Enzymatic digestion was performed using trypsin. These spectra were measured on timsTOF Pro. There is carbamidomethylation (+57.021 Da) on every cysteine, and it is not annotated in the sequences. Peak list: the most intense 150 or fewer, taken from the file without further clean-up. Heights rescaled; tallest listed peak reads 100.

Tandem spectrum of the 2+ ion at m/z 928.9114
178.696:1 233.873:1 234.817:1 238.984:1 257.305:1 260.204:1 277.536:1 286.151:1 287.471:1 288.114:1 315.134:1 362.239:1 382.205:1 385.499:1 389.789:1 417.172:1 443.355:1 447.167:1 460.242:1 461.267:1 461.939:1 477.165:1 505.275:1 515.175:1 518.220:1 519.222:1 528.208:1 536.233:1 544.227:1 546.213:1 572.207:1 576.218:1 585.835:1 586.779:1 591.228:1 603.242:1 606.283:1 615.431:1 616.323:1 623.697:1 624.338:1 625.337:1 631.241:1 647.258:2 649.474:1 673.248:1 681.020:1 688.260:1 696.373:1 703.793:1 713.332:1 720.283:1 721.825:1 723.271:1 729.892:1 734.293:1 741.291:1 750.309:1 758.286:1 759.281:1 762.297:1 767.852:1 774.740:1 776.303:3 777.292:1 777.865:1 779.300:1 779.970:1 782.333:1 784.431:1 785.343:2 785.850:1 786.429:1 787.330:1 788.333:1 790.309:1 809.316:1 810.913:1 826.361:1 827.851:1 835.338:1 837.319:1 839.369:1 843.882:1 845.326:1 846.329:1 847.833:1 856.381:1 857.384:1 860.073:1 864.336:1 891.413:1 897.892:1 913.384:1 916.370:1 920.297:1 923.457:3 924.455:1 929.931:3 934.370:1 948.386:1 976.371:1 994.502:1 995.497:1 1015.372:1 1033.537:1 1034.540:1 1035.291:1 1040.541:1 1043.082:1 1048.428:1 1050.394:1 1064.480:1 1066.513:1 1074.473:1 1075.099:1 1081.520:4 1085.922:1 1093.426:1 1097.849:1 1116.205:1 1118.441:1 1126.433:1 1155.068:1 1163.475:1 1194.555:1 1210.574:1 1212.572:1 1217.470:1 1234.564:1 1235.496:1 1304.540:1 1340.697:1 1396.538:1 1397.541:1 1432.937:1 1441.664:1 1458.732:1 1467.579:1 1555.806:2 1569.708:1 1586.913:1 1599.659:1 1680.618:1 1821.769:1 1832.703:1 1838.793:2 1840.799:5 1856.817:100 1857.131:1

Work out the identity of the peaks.
y4	461.27
y5 +Y	624.34
y8 +NNA	923.46
y9 +A	994.50
y10 +S	1081.52
y11 +E	1210.57
y14 +ETE	1569.71
y14^2+	785.34
b3 +WTE	417.17
b4 +T	518.22
b5 +E	647.26
b6 +E	776.30
b8 +SA	934.37
b9 +N	1048.43
b12 +NAY	1396.54
y10-NH3	1064.48
b6-H2O	758.29
b7-H2O	845.33
b8-H2O	916.37
precursor	1856.82
b4 isotope	519.22
y14^2+ isotope	785.85
b7-H2O isotope	846.33
y8 isotope	924.46
y9 isotope	995.50
b12 isotope	1397.54

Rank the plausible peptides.
#1 WTETEESANNAYSNIK [0.99]

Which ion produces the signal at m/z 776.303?
m/z 776.303: b6, the first 6 residues (WTETEE), charge 1+.

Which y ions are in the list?
y4, y5, y8, y9, y10, y11 and y14.